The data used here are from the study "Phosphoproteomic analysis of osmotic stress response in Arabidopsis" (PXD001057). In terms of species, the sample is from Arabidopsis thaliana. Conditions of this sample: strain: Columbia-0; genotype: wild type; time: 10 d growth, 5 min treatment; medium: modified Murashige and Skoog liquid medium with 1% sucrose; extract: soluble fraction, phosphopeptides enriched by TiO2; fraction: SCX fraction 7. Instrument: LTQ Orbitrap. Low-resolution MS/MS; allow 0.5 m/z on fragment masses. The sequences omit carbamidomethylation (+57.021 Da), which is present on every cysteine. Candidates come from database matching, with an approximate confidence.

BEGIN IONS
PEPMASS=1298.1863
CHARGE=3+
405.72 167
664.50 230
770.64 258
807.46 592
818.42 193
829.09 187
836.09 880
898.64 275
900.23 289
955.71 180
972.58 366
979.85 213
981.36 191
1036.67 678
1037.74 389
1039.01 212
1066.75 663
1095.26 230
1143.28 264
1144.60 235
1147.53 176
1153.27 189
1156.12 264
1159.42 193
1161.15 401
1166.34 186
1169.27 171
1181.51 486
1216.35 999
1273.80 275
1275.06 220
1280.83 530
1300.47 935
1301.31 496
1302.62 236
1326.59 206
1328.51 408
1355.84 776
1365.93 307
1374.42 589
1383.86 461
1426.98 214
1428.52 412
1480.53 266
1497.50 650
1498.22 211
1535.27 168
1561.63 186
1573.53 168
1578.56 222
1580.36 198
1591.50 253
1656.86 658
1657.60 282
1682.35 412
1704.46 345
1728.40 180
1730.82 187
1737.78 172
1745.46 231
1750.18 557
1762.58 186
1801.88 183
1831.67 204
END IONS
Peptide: unknown